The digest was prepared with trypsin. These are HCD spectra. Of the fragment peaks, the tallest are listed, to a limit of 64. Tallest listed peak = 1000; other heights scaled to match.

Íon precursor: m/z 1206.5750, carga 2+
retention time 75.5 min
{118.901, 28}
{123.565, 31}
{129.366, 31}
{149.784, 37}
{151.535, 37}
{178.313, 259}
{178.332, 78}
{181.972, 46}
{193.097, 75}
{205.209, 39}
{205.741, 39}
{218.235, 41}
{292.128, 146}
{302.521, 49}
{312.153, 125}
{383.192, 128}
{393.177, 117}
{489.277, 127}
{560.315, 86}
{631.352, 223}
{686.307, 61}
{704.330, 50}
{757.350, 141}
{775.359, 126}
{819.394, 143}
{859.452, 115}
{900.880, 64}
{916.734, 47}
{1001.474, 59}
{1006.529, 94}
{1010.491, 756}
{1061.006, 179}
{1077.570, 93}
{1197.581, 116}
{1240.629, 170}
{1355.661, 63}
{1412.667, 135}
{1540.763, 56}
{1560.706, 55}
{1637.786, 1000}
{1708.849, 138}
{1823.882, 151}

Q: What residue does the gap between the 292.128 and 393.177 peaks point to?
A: Subtraction gives 101.049, which matches the residue mass of threonine (T) (101.048).

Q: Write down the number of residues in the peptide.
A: It has 23 residues.

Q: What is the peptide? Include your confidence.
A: GYATPVDAPQGDYAFEVAASNLR, almost certain, 99%

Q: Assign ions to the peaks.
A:
* 193.097 = a2
* 292.128 = b3
* 312.153 = int(PVD)
* 383.192 = int(PVDA)
* 393.177 = b4
* 489.277 = y4
* 560.315 = y5
* 631.352 = y6
* 686.307 = b7-H2O
* 704.330 = b7
* 757.350 = b8-H2O
* 775.359 = b8
* 819.394 = y15^2
* 859.452 = y8
* 1001.474 = y19-H2O^2
* 1006.529 = y9
* 1010.491 = y19^2
* 1061.006 = y20^2
* 1077.570 = y10
* 1197.581 = parent-H2O^2
* 1240.629 = y11
* 1355.661 = y12
* 1412.667 = y13
* 1637.786 = y15
* 1708.849 = y16

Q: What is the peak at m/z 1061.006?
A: mz=1061.006; ion=y20^2; description=the last 20 residues (TPVDAPQGDYAFEVAASNLR), charge 2+

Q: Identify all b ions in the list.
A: b3, b4, b7 and b8.

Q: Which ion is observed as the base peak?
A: The peak at m/z 1637.786 is the ion y15, which here means the last 15 residues (PQGDYAFEVAASNLR), charge 1+.